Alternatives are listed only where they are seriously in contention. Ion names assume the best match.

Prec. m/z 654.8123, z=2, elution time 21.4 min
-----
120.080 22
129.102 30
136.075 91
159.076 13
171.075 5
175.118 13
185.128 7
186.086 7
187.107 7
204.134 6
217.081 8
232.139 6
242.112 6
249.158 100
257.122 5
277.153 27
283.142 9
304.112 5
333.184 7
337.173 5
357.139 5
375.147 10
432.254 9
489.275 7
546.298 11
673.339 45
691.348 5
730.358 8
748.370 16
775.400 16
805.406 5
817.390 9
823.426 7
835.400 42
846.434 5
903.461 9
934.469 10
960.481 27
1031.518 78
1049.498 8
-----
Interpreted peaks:
175.118: y_1 +R
333.184: y_3 +SA
432.254: y_4 +V
489.275: y_5 +G
691.348: y_6 +W[Oxidation]
748.370: y_7 +G
835.400: y_8 +S
934.469: y_9 +V
1049.498: y_10 +D
159.076: b_2 +AS
375.147: b_4 +TD
673.339: y_6-H2O
337.173: y_6-H2O++
730.358: y_7-H2O
817.390: y_8-H2O
242.112: b_3-H2O
357.139: b_4-H2O
304.112: internal-STD
Sequences that fit: {"ASTDVSGW[Oxidation]GVSAR": "probable, 90%"}
Chemical formula: C54H85N17O21; Theoretical neutral mass: 1307.6106 Da; Error: -0.4 ppm; Backbone bonds with an ion: 10 of 12; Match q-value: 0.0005; Organism: Phaeodactylum tricornutum; Stretches of unproven order: A1-S2, S11-A12

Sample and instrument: Sample from Phaeodactylum tricornutum. Proteins were subjected to digestion with trypsin. Tandem mass spectra were obtained on Q Exactive Plus.